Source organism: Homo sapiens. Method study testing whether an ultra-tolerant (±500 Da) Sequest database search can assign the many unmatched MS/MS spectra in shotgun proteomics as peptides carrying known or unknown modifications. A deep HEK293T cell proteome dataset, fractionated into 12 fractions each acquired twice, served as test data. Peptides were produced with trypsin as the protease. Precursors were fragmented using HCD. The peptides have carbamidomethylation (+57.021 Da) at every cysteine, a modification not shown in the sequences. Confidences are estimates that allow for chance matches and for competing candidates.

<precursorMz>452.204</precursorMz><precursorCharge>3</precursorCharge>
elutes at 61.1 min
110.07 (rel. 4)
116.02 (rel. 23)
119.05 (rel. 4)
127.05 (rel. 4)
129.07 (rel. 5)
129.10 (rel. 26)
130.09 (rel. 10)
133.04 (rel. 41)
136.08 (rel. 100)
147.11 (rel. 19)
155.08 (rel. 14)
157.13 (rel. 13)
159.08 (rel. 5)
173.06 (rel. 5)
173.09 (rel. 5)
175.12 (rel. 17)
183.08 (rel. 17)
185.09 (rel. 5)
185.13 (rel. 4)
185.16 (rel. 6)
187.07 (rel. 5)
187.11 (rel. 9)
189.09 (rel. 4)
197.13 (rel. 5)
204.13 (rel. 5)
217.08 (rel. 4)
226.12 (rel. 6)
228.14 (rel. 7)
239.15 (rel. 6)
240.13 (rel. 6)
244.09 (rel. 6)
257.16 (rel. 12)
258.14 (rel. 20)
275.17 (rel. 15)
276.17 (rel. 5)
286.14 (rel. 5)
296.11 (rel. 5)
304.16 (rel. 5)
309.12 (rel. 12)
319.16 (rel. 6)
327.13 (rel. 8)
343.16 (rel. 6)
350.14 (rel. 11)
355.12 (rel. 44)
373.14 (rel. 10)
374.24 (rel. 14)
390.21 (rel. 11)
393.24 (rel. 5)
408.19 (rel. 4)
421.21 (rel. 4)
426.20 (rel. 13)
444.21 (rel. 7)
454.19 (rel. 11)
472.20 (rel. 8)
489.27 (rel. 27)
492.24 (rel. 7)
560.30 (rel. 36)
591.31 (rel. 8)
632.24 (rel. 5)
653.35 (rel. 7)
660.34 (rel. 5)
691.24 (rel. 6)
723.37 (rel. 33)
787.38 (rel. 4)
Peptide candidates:
* EAGDVCYADVQK | 99%
Modified residues: only the fixed ones; Monoisotopic mass: 1353.5871 Da; From protein: Serine/arginine-rich splicing factor 9 (SRSF9, Q13242); Residues: 133-144; Taxon: Homo sapiens; Precursor neutral mass: 1353.590 Da; Residues the ladder does not order: E1-D4, V5-C6
Fragment ions:
147.11 y1+
275.17 y2+
374.24 y3+
489.27 y4+
560.30 y5+
723.37 y6+
373.14 b4+
632.24 b6+
129.10 y1-H2O+
130.09 y1-NH3+
257.16 y2-H2O+
258.14 y2-NH3+
183.08 b2-H2O+
355.12 b4-H2O+
454.19 b5-H2O+
173.09 a2+
129.07 int(AG)
159.08 int(AD-CO)
173.06 int(GD)
187.07 int(AD)
228.14 int(VQ)
244.09 int(AGD)
286.14 int(ADV)
343.16 int(DVQ)
350.14 int(YAD)
133.04 immonium C(cam)
136.08 immonium Y